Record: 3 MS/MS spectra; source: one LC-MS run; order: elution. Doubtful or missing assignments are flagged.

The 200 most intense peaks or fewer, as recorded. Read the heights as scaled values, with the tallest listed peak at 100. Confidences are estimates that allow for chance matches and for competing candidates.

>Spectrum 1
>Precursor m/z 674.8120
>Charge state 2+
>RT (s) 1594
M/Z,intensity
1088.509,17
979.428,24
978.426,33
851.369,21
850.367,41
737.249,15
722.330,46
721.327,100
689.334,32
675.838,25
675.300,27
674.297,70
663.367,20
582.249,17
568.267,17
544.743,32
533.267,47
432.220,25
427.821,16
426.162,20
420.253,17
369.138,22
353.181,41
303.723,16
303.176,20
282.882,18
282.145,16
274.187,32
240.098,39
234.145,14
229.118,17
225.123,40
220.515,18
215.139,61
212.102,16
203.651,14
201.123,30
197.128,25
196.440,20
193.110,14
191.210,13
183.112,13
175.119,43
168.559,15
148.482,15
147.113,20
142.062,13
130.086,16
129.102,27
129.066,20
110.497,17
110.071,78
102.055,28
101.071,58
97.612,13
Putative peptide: ELQQEGMTEAGR
Estimated confidence: confident
Fragment matches: y1 175.119, y3 303.176, y4 432.220, y5 533.267, y7 721.327, y8 850.367, y9 978.426, y10-H2O++ 544.743, b2-H2O 225.123, b3-H2O 353.181, a1 102.055, a2 215.139, Imm-Q 101.071, y7 iso1 722.330, y8 iso1 851.369, y9 iso1 979.428

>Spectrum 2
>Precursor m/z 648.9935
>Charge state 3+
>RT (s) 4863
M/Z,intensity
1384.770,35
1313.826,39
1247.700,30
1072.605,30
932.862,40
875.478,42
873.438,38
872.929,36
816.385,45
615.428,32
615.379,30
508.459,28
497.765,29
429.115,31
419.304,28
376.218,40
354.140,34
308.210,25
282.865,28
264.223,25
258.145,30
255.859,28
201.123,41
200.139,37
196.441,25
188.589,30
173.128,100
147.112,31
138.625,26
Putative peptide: LSLDFNNHEVVSDVTQK
Estimated confidence: fairly confident
Fragment matches: y1 147.112, y3 376.218, y8 875.478, y14++ 816.385, y15++ 872.929, b2 201.123, y2-NH3 258.145, a2 173.128, y15++ iso1 873.438

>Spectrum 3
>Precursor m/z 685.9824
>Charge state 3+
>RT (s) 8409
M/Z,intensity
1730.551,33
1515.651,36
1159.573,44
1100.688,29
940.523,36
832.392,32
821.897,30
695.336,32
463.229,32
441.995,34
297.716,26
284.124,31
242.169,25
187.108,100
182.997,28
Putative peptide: DVSAETMYDVLHDIEYR
Estimated confidence: tentative
Fragment matches: y5 695.336, y6 832.392, y9 1159.573, b3-H2O 284.124, a2 187.108

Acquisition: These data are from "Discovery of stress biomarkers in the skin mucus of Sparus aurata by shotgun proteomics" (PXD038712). organism=Sparus aurata. Recorded for this sample: material: skin mucus; treatment: hypoxia. Proteins were cut into peptides with trypsin. The peptides were measured on Q Exactive.